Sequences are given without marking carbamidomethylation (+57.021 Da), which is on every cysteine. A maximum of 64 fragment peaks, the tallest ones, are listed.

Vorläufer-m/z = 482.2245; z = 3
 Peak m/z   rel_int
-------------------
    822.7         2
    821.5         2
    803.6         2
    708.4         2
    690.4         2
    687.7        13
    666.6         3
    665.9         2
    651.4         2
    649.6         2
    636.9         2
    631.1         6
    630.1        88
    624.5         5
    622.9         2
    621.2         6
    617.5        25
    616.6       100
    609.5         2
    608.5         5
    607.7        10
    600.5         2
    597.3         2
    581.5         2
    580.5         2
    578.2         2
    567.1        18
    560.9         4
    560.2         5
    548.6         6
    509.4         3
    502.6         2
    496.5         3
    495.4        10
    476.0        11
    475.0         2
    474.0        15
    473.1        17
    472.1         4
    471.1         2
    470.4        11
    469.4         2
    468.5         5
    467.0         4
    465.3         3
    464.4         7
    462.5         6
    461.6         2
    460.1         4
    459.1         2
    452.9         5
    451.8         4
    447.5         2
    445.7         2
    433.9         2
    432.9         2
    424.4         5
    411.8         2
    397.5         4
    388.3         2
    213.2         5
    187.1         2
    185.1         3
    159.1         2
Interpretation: ADYDKDLEAYNK
ID confidence: very high
Calculated monoisotopic mass: 1443.6518 Da | Bonds covered: 6 of 11 | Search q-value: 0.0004 | Precursor neutral mass: 1443.652 Da
Matched peaks: 630.1 y10++, 687.7 y11++, 476.0 b8++, 495.4 y4, 548.6 y9++, 624.5 y5, 424.4 y3, 496.5 y4 isotope

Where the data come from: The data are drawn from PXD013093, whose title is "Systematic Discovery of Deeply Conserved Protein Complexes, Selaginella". Organism of origin: Selaginella moellendorffii. Proteins were digested with trypsin. Instrument for these spectra: Orbitrap Fusion Lumos. Fragment masses are of low resolution, good to about 0.5 m/z.